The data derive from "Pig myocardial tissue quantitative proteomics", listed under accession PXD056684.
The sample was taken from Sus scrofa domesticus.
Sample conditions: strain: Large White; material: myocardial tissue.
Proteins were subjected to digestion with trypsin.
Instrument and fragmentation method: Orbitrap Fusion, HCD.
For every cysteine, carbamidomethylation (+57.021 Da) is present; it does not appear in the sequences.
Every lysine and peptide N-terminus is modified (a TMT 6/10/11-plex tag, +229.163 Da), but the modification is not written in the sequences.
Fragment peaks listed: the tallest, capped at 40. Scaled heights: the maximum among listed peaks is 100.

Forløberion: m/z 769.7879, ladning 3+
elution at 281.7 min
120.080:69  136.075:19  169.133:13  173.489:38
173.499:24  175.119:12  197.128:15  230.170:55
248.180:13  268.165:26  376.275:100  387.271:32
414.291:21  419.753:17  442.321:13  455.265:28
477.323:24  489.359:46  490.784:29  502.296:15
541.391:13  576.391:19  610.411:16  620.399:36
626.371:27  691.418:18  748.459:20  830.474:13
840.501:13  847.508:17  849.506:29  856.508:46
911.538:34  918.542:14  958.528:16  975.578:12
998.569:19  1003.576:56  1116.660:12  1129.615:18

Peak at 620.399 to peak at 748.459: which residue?
The interval measures 128.060 and matches glutamine (Q), residue mass 128.059.

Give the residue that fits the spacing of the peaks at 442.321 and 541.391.
The two peaks differ by 99.070; this matches valine (V), residue mass 99.068.

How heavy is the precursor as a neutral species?
From (m/z − 1.00728) × 3 we get 2306.342 Da.

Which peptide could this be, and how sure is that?
VLVGGGSGFIGTALTQMLK
Reliability: 0.99

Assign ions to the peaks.
immonium F = 120.080 | tag ion = 230.170 | y1 = 376.275 | b2 = 442.321 | y2 = 489.359 | b3 = 541.391 | y3 = 620.399 | y4 = 748.459 | y5 = 849.506 | b8 = 856.508 | a9 = 975.578 | b9 = 1003.576 | b10 = 1116.660